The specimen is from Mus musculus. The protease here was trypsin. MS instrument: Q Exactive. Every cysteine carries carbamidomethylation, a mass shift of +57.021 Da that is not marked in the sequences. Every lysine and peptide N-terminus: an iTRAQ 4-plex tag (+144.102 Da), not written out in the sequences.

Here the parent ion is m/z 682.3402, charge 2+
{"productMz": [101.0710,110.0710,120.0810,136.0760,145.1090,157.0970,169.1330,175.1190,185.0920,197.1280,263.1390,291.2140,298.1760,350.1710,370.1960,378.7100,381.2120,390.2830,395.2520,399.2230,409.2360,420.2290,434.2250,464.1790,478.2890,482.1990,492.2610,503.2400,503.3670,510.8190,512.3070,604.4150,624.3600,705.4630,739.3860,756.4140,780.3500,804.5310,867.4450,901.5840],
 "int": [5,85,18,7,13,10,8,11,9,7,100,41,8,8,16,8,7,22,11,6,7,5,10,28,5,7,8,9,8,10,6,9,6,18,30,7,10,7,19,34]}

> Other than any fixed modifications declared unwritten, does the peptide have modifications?
No, none.

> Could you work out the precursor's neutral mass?
The value is 1362.666 Da, the product of (m/z − 1.00728) and 2.

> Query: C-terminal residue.
Phenylalanine, symbol F.

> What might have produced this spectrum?
LHTQDQFSPF (0.99)

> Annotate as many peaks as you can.
263.1390 = y2; 110.0710 = immonium H; 739.3860 = b5; 867.4450 = b6; 120.0810 = immonium F; 370.1960 = b5 2+; 145.1090 = intact tag; 395.2520 = b2; 434.2250 = b6 2+; 157.0970 = internal SP-CO; 185.0920 = internal SP; 350.1710 = y3; 482.1990 = internal HTQD; 624.3600 = b4; 478.2890 = b3-H2O; 101.0710 = immonium Q

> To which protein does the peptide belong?
Methylcrotonoyl-CoA carboxylase subunit alpha, mitochondrial (Mccc1, Q99MR8), residues 524 to 533.

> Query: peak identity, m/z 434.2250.
The ion observed at m/z 434.2250 is b6 2+. It represents the first 6 residues (LHTQDQ), charge 2+.